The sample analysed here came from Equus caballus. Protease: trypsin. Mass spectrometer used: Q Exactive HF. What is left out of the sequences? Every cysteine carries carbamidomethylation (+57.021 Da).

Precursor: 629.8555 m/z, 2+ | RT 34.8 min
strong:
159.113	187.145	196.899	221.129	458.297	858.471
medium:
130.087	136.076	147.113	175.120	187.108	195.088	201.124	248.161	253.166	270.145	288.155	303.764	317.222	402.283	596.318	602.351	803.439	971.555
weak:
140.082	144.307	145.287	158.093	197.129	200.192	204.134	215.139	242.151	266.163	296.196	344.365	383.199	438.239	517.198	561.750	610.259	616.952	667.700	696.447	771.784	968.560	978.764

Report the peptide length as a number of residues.
A total of 13 residues.

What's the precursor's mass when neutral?
First m/z − 1.00728, then × 2: 1257.696 Da.

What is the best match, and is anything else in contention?
SVTLGAQGSPITK [0.99]

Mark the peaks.
130.087 (y1-17); 147.113 (y1); 159.113 (a2); 187.108 (b2); 187.145 (internal TL-28); 197.129 (internal TL-18); 201.124 (internal VT); 215.139 (internal TL); 242.151 (internal LGA); 248.161 (y2); 270.145 (b3-18); 288.155 (b3); 458.297 (y4); 602.351 (y6); 858.471 (y9); 971.555 (y10)

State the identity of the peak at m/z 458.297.
The signal at m/z 458.297 corresponds to y4, namely the last 4 residues (PITK), charge 1+.

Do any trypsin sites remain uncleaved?
No, none.

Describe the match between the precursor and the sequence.
The calculated value is m/z 629.8537, and the resulting error is +2.8 ppm.